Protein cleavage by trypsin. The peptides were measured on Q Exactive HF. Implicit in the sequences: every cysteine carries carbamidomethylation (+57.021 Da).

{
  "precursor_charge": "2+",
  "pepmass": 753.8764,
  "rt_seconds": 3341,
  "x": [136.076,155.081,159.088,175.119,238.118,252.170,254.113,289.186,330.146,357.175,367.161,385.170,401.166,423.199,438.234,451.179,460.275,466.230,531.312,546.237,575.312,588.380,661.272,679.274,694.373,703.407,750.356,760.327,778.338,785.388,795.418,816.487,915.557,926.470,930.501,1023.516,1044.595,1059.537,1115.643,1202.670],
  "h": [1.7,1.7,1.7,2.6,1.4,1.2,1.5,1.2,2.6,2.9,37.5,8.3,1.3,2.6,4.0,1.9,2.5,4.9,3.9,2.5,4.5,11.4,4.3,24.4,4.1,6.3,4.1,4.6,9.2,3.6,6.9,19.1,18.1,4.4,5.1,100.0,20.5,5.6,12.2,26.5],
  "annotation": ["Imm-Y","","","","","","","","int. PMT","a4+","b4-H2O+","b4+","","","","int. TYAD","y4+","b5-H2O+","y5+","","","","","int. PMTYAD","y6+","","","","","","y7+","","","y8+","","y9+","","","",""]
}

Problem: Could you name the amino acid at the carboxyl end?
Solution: Lysine [K].

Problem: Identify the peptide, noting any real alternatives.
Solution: (pyro)-QTATVPMTYADVVK
Chance of being right: 99%

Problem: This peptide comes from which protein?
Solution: Uncharacterized protein (CHLRE_11g467535v5, A8JF47), residues 332 to 345.

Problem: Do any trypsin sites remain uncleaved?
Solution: No, none.

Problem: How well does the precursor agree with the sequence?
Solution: Computed m/z 753.8791, giving -3.5 ppm error.

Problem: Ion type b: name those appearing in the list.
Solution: b4.